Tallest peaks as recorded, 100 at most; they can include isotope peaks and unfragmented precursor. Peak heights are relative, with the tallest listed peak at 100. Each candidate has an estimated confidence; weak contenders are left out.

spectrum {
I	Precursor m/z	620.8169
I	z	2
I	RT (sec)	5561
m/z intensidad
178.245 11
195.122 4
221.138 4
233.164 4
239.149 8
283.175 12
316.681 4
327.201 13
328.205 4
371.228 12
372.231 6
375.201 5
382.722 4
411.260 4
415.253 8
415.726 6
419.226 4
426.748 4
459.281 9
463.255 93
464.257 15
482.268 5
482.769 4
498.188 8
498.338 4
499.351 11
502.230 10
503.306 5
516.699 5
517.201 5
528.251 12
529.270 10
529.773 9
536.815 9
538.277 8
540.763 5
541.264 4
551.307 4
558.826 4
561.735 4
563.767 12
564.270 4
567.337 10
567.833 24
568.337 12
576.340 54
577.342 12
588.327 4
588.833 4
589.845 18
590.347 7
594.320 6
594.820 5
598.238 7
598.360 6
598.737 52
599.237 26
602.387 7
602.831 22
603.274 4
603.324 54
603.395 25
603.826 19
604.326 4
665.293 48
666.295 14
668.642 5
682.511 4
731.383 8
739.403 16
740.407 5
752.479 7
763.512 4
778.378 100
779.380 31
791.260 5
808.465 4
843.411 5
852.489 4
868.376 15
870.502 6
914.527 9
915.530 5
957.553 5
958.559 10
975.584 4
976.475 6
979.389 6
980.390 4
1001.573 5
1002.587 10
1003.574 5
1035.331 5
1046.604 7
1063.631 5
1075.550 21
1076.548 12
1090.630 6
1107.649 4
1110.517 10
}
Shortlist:
1) AFPGEYIPTVF (99%)
Molecular formula: C62H85N11O16 | Calculated mass: 1239.6176 Da | Precursor error: +1.3 ppm | Bond coverage: 5 of 10 | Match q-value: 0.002 | Measured neutral mass: 1239.619 Da
Annotated peaks:
mz,ion
463.255,y4
576.340,y5
739.403,y6
502.230,b5
665.293,b6
778.378,b7
976.475,b9
1075.550,b10
411.260,internal IPTV
464.257,y4 isotope
577.342,y5 isotope
666.295,b6 isotope
740.407,y6 isotope
779.380,b7 isotope
1076.548,b10 isotope

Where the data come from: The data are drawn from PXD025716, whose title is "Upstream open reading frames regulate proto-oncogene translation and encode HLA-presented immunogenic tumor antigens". This one is from Homo sapiens. These peptides were analyzed without prior protease digestion. Spectra were acquired by CID fragmentation.